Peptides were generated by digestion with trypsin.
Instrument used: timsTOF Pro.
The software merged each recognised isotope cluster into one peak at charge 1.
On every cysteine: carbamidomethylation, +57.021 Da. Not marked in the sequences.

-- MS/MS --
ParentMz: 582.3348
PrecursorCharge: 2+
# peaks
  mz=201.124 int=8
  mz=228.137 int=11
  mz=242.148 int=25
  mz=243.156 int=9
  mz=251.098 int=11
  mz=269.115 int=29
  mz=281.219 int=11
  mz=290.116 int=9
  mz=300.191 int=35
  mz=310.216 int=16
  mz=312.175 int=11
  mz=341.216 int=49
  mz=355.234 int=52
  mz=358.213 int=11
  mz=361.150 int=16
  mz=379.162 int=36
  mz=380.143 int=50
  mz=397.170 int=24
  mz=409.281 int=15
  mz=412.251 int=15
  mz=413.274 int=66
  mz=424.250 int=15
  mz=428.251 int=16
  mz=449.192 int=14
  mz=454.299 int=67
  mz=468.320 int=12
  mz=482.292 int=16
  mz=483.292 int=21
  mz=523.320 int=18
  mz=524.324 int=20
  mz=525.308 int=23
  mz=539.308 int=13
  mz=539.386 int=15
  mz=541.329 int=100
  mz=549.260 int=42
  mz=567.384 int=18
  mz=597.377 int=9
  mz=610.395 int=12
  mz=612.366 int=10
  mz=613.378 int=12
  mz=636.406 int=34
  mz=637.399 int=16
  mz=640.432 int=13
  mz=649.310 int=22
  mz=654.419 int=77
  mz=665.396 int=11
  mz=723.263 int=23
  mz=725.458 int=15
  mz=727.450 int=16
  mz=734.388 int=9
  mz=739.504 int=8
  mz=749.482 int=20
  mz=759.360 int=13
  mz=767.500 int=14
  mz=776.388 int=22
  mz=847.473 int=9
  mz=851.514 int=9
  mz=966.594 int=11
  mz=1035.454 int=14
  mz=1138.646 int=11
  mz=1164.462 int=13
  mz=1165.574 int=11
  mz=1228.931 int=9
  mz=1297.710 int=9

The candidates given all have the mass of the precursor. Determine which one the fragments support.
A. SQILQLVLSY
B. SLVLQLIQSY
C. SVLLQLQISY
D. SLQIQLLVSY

Choose B, SLVLQLIQSY.

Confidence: high
Peak labels: 269.115 = y2, 397.170 = y3, 201.124 = b2, 300.191 = b3, 413.274 = b4, 541.329 = b5, 654.419 = b6, 767.500 = b7, 251.098 = y2-18, 379.162 = y3-18, 380.143 = y3-17, 523.320 = b5-18, 636.406 = b6-18, 637.399 = b6-17, 749.482 = b7-18, 739.504 = a7, 341.216 = int(VLQ), 355.234 = int(LQL), 454.299 = int(LVLQ), 468.320 = int(LQLI), 483.292 = int(QLIQ)